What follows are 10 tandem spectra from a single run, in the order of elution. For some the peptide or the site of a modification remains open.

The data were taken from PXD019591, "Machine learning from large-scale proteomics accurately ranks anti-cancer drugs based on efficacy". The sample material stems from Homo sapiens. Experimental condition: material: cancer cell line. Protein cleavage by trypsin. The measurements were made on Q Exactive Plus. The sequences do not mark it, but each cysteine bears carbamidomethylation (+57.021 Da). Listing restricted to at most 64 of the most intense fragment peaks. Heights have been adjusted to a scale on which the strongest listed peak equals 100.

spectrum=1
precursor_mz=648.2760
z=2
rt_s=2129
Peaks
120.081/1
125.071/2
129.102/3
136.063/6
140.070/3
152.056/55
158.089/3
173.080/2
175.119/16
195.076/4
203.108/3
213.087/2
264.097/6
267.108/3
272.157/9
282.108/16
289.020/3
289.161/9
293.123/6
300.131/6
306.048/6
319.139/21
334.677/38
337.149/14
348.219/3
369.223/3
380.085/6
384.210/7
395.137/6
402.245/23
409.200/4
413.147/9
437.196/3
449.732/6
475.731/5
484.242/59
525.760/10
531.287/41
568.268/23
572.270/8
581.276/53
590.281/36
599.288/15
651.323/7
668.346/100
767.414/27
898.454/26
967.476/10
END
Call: ETS[Phospho]MVHELNR (almost certain)
Source protein: Protein transport protein Sec61 subunit alpha isoform 1 (SEC61A1, P61619)
Fragment annotation: y1 +R at 175.12 | y2 +N at 289.16 | y3 +L at 402.25 | y4 +E at 531.29 | y5 +H at 668.35 | y5++ at 334.68 | y6 +V at 767.41 | y6++ at 384.21 | y7 +M at 898.45 | y7++ at 449.73 | y5-NH3 at 651.32 | y8-H3PO4 at 967.48 | y8-H3PO4++ at 484.24 | b2-H2O at 213.09 | b3-H2O at 380.09 | p-H3PO4++ at 599.29 | int HE at 267.11

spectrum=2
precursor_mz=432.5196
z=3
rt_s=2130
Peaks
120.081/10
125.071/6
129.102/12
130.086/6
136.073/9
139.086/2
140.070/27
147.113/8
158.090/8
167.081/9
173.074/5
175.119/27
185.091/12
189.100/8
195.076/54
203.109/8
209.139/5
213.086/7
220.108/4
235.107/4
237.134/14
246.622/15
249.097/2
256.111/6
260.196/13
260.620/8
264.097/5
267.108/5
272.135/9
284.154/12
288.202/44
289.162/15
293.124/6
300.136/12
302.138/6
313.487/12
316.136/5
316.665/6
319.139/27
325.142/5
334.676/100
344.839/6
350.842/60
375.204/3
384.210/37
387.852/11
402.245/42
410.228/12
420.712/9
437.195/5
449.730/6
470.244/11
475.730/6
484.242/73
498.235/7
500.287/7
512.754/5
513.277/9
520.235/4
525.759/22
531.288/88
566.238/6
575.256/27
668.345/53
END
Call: ETS[Phospho]MVHELNR (highly likely)
Source protein: Protein transport protein Sec61 subunit alpha isoform 1 (SEC61A1, P61619)
Fragment annotation: y1 +R at 175.12 | y2 +N at 289.16 | y3 +L at 402.25 | y4 +E at 531.29 | y5 +H at 668.35 | y5++ at 334.68 | y6++ +V at 384.21 | y7++ +M at 449.73 | y1-NH3 at 158.09 | y2-NH3 at 272.14 | y4-H2O at 513.28 | y6-H2O++ at 375.20 | y8-H3PO4++ at 484.24 | b2-H2O at 213.09 | int VH-CO at 209.14 | int VH at 237.13 | int HE-H2O at 249.10 | int HE at 267.11

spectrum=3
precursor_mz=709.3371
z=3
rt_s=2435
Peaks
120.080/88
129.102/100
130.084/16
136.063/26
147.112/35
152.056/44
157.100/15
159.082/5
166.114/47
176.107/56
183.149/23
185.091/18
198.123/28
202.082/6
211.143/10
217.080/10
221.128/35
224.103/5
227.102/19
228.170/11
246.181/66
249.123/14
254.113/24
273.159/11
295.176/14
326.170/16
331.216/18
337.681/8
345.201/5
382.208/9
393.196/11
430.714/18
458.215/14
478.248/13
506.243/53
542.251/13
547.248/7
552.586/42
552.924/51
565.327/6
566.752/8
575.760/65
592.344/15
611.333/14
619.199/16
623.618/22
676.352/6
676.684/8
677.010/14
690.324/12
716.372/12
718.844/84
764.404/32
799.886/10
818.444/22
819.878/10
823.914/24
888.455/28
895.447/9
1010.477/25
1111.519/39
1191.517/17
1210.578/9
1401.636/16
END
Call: SPS[Phospho]KPLPEVTDEYKNDVK (more likely than not) or S[Phospho]PSKPLPEVTDEYKNDVK (less likely)
Positional isomers that this scan does not fully resolve.
Source protein: Lupus La protein (SSB, P05455)
Fragment annotation under the best match: y1 +K at 147.11 | y2 +V at 246.18 | y7 at 895.45 | y8 +D at 1010.48 | y9 +T at 1111.52 | y10 +V at 1210.58 | y12++ +PE at 718.84 | y14++ +PL at 823.91 | b2 +SP at 185.09 | b6 at 690.32 | y1-H2O at 129.10 | y1-NH3 at 130.08 | y2-H2O at 228.17 | b3-H3PO4 at 254.11 | b4-H3PO4 at 382.21 | b6-H3PO4 at 592.34 | b7-H3PO4++ at 345.20 | b8-H3PO4 at 818.44 | p-H3PO4+++ at 676.68 | int PEV at 326.17

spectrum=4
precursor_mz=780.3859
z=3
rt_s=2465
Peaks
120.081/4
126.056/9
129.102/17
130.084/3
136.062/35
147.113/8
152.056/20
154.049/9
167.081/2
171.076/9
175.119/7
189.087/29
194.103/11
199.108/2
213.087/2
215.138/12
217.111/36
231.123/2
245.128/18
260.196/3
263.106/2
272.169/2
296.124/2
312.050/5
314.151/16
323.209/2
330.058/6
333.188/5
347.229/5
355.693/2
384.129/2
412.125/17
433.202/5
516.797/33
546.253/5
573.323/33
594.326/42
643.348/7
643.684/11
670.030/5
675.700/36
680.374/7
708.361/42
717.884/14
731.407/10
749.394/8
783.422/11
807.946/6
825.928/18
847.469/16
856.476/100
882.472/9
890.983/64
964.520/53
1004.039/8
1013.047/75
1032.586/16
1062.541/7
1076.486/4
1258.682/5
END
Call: SEPFS[Phospho]PSLRPEPPKHPESIK (almost certain)
Source protein: Bromodomain-containing protein 4 (BRD4, O60885)
Fragment annotation: y1 +K at 147.11 | y2 +I at 260.20 | y3 +S at 347.23 | y5 +PE at 573.32 | y6++ +H at 355.69 | y9 +PPK at 1032.59 | y9++ at 516.80 | y11 +PE at 1258.68 | y14++ +SLR at 807.95 | y15++ +P at 856.48 | y18+++ +PFS[Phospho] at 708.36 | y1-H2O at 129.10 | y1-NH3 at 130.08 | y15-H2O++ at 847.47 | y16-H3PO4++ at 890.98 | y17-H3PO4++ at 964.52 | y18-H3PO4++ at 1013.05 | b3-H2O at 296.12 | a2 at 189.09 | int PF at 245.13 | int PPK at 323.21 | int PFS[Phospho] at 412.13 | int PSLRPE at 680.37 | immonium F at 120.08

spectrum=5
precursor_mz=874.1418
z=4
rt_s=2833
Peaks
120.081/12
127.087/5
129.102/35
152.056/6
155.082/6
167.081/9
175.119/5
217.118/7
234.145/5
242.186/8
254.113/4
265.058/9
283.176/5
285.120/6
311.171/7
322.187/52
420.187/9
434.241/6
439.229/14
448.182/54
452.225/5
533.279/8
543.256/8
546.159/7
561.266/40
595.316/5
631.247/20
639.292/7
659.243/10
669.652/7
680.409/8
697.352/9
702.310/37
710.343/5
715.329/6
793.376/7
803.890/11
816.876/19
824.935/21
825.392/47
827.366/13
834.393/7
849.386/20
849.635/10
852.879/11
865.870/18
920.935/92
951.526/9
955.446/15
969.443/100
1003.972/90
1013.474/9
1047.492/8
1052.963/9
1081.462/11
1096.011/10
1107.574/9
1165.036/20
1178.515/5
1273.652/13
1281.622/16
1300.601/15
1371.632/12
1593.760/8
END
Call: LKPGGVGAPSSSS[Phospho]PSPS[Phospho]PSARPGPPPSEEAMDFR (about even) or LKPGGVGAPSSS[Phospho]SPSPS[Phospho]PSARPGPPPSEEAMDFR (less likely) or LKPGGVGAPS[Phospho]SSSPSPS[Phospho]PSARPGPPPSEEAMDFR (less likely)
Positional isomers that this scan does not fully resolve.
Source protein: Symplekin (SYMPK, Q92797)
Fragment annotation under the best match: y1 +R at 175.12 | y2 +F at 322.19 | y5 +AMD at 639.29 | y9 at 1081.46 | y10 +P at 1178.52 | y13++ +PGP at 715.33 | y14++ +R at 793.38 | y17++ +PSA at 920.94 | y19++ +PS[Phospho] at 1052.96 | y19+++ at 702.31 | b2 +LK at 242.19 | b8 at 680.41 | b11 +PSS at 951.53 | y3-NH3 at 420.19 | y18-H3PO4++ at 955.45 | y19-H3PO4++ at 1003.97 | y20-H3PO4++ at 1047.49 | y21-H3PO4++ at 1096.01 | b13-H3PO4 at 1107.57 | b15-H2O at 1371.63 | int PG-CO at 127.09 | int PG at 155.08 | int S[Phospho]P at 265.06 | int KPG at 283.18 | int PGGV at 311.17 | int PGGVGA at 439.23 | immonium F at 120.08

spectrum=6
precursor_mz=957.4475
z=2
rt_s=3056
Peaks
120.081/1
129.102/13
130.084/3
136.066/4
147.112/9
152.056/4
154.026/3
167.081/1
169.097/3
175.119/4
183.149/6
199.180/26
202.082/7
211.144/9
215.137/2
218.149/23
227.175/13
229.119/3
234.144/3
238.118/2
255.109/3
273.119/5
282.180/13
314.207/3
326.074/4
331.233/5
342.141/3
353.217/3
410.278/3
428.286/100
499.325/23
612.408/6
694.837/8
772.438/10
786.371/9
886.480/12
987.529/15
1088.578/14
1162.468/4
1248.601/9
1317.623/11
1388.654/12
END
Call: IISNAS[Phospho]CTTNCLAPLAK (almost certain)
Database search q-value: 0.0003
Source protein: Glyceraldehyde-3-phosphate dehydrogenase (GAPDH, P04406)
Fragment annotation: y1 +K at 147.11 | y2 +A at 218.15 | y3 +L at 331.23 | y4 +P at 428.29 | y5 +A at 499.33 | y6 +L at 612.41 | y7 +C at 772.44 | y8 +N at 886.48 | y9 +T at 987.53 | y10 +T at 1088.58 | y11 +C at 1248.60 | b2 +II at 227.18 | b3 +S at 314.21 | y1-H2O at 129.10 | y1-NH3 at 130.08 | y4-H2O at 410.28 | y12-H3PO4 at 1317.62 | y13-H3PO4++ at 694.84 | a2 at 199.18 | int AP at 169.10 | int PL-CO at 183.15 | int SN at 202.08 | int PL at 211.14 | int SNA-H2O at 255.11 | int SNA at 273.12 | int LAP at 282.18 | int APLA at 353.22

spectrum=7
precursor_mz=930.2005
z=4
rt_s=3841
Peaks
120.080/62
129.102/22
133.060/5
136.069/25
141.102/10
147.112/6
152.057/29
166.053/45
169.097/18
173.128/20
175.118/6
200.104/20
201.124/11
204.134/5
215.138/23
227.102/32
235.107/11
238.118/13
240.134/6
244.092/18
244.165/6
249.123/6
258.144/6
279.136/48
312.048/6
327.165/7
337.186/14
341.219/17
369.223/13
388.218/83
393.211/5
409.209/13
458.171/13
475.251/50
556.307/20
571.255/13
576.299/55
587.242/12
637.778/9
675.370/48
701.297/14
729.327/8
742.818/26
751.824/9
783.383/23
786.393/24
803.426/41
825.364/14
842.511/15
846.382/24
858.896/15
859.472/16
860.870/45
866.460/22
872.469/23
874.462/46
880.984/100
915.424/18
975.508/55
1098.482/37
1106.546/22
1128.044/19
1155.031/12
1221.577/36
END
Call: APS[Phospho]VANVGSHCDLSLKIPEISIQDMTAQVTSPSGK (about even) or APSVANVGS[Phospho]HCDLSLKIPEISIQDMTAQVTSPSGK (less likely) or APSVANVGSHCDLS[Phospho]LKIPEISIQDMTAQVTSPSGK (less likely)
Positional isomers that this scan does not fully resolve.
Source protein: Filamin-A (FLNA, P21333)
Fragment annotation under the best match: y1 +K at 147.11 | y2 +G at 204.13 | y4 +PS at 388.22 | y5 +S at 475.25 | y6 +T at 576.30 | y7 +V at 675.37 | y8 +Q at 803.43 | y9 +A at 874.46 | y10 +T at 975.51 | y11 +M at 1106.55 | y12 +D at 1221.58 | b2 +AP at 169.10 | b16++ at 858.90 | b17++ +I at 915.42 | y1-H2O at 129.10 | y8-NH3 at 786.39 | y8-H2O++ at 393.21 | b3-H3PO4 at 238.12 | b4-H3PO4 at 337.19 | b7-H2O at 701.30 | a2 at 141.10 | int LS-CO at 173.13 | int AQ at 200.10 | int LS at 201.12 | int PE at 227.10 | int QD at 244.09

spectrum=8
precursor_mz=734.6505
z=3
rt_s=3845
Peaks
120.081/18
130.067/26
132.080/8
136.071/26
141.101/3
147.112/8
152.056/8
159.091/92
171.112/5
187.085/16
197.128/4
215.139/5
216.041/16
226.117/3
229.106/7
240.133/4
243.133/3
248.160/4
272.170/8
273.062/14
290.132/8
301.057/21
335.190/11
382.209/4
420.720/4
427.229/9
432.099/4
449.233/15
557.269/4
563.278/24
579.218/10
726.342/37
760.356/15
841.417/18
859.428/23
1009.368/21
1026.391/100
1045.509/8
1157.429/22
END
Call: LGAGQFGEVWMGY[Phospho]YNNSTK (highly likely)
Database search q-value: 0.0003
Source protein: Tyrosine-protein kinase Lyn (LYN, P07948)
Fragment annotation: y1 +K at 147.11 | y2 +T at 248.16 | y3 +S at 335.19 | y4 +N at 449.23 | y5 +N at 563.28 | y6 +Y at 726.34 | y8 +GY[Phospho] at 1026.39 | y9 +M at 1157.43 | y9++ at 579.22 | b2 +LG at 171.11 | b5 +AGQ at 427.23 | b8 +FGE at 760.36 | b9 +V at 859.43 | b10 +W at 1045.51 | y8-NH3 at 1009.37 | b6-NH3 at 557.27 | b9-H2O at 841.42 | int GY[Phospho]-CO at 273.06 | int GY[Phospho] at 301.06 | int MGY[Phospho] at 432.10 | immonium F at 120.08 | immonium W at 159.09 | immonium Y(ph) at 216.04

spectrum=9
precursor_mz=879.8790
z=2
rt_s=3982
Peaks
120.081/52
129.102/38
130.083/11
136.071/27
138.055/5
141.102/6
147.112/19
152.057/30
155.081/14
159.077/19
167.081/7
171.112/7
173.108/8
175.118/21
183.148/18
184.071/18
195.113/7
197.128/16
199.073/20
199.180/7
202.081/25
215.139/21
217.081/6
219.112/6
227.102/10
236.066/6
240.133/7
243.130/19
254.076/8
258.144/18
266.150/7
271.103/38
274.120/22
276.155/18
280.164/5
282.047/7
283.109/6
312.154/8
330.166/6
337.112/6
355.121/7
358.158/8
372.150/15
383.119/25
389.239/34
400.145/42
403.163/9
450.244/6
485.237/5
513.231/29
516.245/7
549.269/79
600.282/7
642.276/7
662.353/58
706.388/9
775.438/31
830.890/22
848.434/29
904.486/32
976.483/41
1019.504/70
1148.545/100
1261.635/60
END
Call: S[Phospho]NSELEDEILCLEK (more likely than not) or SNS[Phospho]ELEDEILCLEK (less likely)
Positional isomers that this scan does not fully resolve.
Fragment annotation under the best match: y1 +K at 147.11 | y2 +E at 276.16 | y3 +L at 389.24 | y4 +C at 549.27 | y5 +L at 662.35 | y6 +I at 775.44 | y7 +E at 904.49 | y8 +D at 1019.50 | y9 +E at 1148.55 | y10 +L at 1261.64 | b2 +S[Phospho]N at 282.05 | y1-H2O at 129.10 | y2-H2O at 258.14 | b2-H3PO4 at 184.07 | b3-H3PO4 at 271.10 | b4-H3PO4 at 400.15 | b5-H3PO4 at 513.23 | b6-H3PO4 at 642.28 | p-H3PO4++ at 830.89 | int NS at 202.08 | int SE at 217.08 | int LC at 274.12 | int SEL-H2O at 312.15 | int SEL at 330.17 | int LED at 358.16 | int CLE at 403.16 | int EILC at 516.25

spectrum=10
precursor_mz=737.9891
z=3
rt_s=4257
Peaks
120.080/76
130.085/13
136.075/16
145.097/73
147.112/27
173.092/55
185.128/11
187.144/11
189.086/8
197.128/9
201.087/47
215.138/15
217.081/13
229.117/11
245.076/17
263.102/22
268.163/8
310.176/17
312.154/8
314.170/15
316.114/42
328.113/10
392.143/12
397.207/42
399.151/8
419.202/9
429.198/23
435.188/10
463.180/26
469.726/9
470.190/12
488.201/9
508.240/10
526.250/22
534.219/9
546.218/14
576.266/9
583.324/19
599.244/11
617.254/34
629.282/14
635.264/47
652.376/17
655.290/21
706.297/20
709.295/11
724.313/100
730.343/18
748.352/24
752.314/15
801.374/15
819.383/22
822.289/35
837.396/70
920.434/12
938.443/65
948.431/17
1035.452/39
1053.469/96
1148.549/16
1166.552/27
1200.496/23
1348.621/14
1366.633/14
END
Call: TAFDEAIAELDTLS[Phospho]EESYK (almost certain)
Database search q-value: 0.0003
Source protein: 14-3-3 protein zeta/delta (YWHAZ, P63104)
Fragment annotation: y1 +K at 147.11 | y2 +Y at 310.18 | y3 +S at 397.21 | y4 +E at 526.25 | y5 +E at 655.29 | y6 +S[Phospho] at 822.29 | b2 +TA at 173.09 | b4 +FD at 435.19 | b6 +EA at 635.26 | b7 +I at 748.35 | b8 +A at 819.38 | b9 +E at 948.43 | y1-NH3 at 130.09 | y4-H2O at 508.24 | y6-H3PO4 at 724.31 | y7-H3PO4 at 837.40 | y7-H3PO4++ at 419.20 | y8-H3PO4 at 938.44 | y8-H3PO4++ at 469.73 | y9-H3PO4 at 1053.47 | y10-H3PO4 at 1166.55 | y12-H3PO4 at 1366.63 | b5-H2O at 546.22 | b6-H2O at 617.25 | b7-H2O at 730.34 | b8-H2O at 801.37 | a2 at 145.10 | a9 at 920.43 | int AI at 185.13 | int TL-CO at 187.14 | int DT-CO at 189.09 | int TL-H2O at 197.13 | int EA at 201.09 | int TL at 215.14 | int DT at 217.08 | int LD at 229.12 | int DE at 245.08 | int FD at 263.10 | int EAI at 314.17 | int DEA at 316.11 | int FDE at 392.14 | int DEAI at 429.20 | int AFDE at 463.18 | immonium F at 120.08 | immonium Y at 136.08